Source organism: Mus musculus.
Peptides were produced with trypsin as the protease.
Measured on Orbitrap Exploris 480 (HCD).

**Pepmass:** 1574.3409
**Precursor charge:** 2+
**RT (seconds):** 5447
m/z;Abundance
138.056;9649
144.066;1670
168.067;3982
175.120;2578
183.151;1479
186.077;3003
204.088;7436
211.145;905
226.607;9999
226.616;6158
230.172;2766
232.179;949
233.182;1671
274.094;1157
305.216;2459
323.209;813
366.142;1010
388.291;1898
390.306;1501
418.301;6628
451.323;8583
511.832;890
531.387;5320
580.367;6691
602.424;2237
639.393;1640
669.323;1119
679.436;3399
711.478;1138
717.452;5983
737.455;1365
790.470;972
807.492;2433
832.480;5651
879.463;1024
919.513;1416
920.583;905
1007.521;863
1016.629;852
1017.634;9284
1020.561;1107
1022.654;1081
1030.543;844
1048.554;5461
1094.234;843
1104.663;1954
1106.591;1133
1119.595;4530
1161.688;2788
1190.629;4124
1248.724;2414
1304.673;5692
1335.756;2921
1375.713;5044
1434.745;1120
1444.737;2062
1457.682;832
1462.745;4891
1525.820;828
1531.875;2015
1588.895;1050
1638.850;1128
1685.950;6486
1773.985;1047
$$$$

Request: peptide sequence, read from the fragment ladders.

Precursor m/z = 1574.3409, charge = 2+, neutral mass = 3146.667 Da.

y ladder as read from the C-terminus, with water plus a proton (19.018) as the base:
y1 451.323: +432.305 = K(+304.21)
y2 580.367: +129.044 = E
y3 679.436: +99.069 = V
y4 807.492: +128.056 = Q
y5 920.583: +113.091 = L/I
y6 1017.634: +97.051 = P
y7 1104.663: +87.029 = S
y8 1161.688: +57.025 = G
y9 1248.724: +87.036 = S
y10 1335.756: +87.032 = S
y12 1531.875: +196.119 = maybe P + V; order not shown
y13 1588.895: +57.020 = G
y14 1685.950: +97.055 = P
The last y ion falls 1461.72 short of MH+, which corresponds to an open gap

b series | from N-terminus | start H+ (1.007):
b1 418.301: +417.294 = L/I with the terminal +304.21
b2 531.387: +113.086 = L/I
b3 602.424: +71.037 = A
b4 717.452: +115.028 = D
b5 832.480: +115.028 = D
b6 919.513: +87.033 = S
b7 1048.554: +129.041 = E
b8 1119.595: +71.041 = A
b9 1190.629: +71.034 = A
b10 1304.673: +114.044 = N
b11 1375.713: +71.040 = A
b12 1462.745: +87.032 = S

These singly charged ions give only part of the sequence: (tmtpro)-LLADDSEAANASPG{196.119}SSGSPLQVEK(tmtpro). L is written for L/I.

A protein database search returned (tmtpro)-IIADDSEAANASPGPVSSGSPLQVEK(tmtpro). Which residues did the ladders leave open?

PV weighs 196.121, for the gap of 196.119.
Its calculated mass is 3146.659 Da, and the precursor gives 3146.667.

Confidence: high
What each peak is:
* 183.151 = int PL-CO
* 211.145 = int PL
* 305.216 = tag ion
* 390.306 = a_1
* 418.301 = b_1
* 451.323 = y_1
* 531.387 = b_2
* 580.367 = y_2
* 602.424 = b_3
* 679.436 = y_3
* 717.452 = b_4
* 790.470 = y_4-NH3
* 807.492 = y_4
* 832.480 = b_5
* 919.513 = b_6
* 920.583 = y_5
* 1017.634 = y_6
* 1020.561 = a_7
* 1030.543 = b_7-H2O
* 1048.554 = b_7
* 1104.663 = y_7
* 1106.591 = y_20-NH3++
* 1119.595 = b_8
* 1161.688 = y_8
* 1190.629 = b_9
* 1248.724 = y_9
* 1304.673 = b_10
* 1335.756 = y_10
* 1375.713 = b_11
* 1434.745 = a_12
* 1444.737 = b_12-H2O
* 1462.745 = b_12
* 1531.875 = y_12
* 1588.895 = y_13
* 1685.950 = y_14